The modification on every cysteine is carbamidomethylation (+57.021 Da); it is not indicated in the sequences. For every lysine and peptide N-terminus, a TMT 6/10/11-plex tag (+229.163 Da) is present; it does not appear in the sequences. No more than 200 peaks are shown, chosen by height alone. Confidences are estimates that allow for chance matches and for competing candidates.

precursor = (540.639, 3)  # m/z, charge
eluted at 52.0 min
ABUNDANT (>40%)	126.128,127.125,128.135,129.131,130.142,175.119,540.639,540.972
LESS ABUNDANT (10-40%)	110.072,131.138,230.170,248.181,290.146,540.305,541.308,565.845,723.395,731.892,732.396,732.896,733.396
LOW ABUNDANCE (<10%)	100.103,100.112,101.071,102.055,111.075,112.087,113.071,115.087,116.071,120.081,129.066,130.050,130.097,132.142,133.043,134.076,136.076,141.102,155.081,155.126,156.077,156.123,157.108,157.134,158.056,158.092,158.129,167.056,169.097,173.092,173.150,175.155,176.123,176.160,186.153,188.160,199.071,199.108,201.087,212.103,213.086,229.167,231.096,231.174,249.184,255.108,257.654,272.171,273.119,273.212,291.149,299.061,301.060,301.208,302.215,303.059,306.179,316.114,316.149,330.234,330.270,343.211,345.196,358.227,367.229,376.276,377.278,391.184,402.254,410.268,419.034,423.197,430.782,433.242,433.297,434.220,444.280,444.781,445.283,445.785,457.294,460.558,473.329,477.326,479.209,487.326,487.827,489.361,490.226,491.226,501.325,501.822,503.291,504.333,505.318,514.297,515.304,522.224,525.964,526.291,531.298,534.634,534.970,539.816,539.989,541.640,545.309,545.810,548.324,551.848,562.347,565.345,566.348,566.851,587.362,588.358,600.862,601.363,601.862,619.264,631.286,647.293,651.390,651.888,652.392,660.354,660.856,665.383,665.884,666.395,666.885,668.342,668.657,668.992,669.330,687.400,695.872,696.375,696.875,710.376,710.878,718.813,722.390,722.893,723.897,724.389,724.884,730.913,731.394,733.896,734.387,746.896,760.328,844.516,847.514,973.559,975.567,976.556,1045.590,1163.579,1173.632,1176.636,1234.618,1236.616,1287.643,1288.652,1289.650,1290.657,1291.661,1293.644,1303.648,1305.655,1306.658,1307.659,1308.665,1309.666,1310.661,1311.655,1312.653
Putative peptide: ATEKLEAEDR
Estimated probability: 0.99
Modified residues: only the fixed ones
Chemical formula: C63[13C]8H120N16[15N]2O24
Calculated monoisotopic mass: 1618.8932 Da
Share of listed intensity explained: 69%
Measured neutral mass: 1618.895 Da
Stretches of unproven order: none
Assignments: 175.119 y1 +R; 290.146 y2 +D; 490.226 y4 +AE; 619.264 y5 +E; 545.309 y7++ +KL; 660.354 y9++ +TE; 301.208 b1 +A; 402.254 b2 +T; 531.298 b3 +E; 444.781 b4++ +K; 501.325 b5++ +L; 565.845 b6++ +E; 601.363 b7++ +A; 665.884 b8++ +E; 723.395 b9++ +D; 157.108 y1-H2O; 158.092 y1-NH3; 273.119 y2-NH3; 273.212 a1; 534.634 precursor-H2O+++; 540.639 precursor+++; 316.114 int. AED; 588.358 int. TEK; 102.055 immonium E; 112.087 immonium R-NH3; 230.170 whole tag; 126.128 reporter ion; 127.125 reporter ion; 128.135 reporter ion; 129.131 reporter ion; 130.142 reporter ion; 131.138 reporter ion; 132.142 reporter ion isotope; 176.123 y1 isotope; 231.174 whole tag isotope; 291.149 y2 isotope; 445.283 b4++ isotope; 445.785 b4++ 2nd isotope; 491.226 y4 isotope; 501.822 b5++ isotope; 540.972 precursor+++ isotope; 541.308 precursor+++ 2nd isotope; 541.640 precursor+++ 3rd isotope; 545.810 y7++ isotope; 566.348 b6++ isotope; 566.851 b6++ 2nd isotope; 601.862 b7++ isotope; 660.856 y9++ isotope; 723.897 b9++ isotope

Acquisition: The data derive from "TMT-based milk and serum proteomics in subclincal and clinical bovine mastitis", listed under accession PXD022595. The material is from Bos taurus. Experimental condition: material: serum. Digestion protease: trypsin. The mass spectrometer was Q Exactive.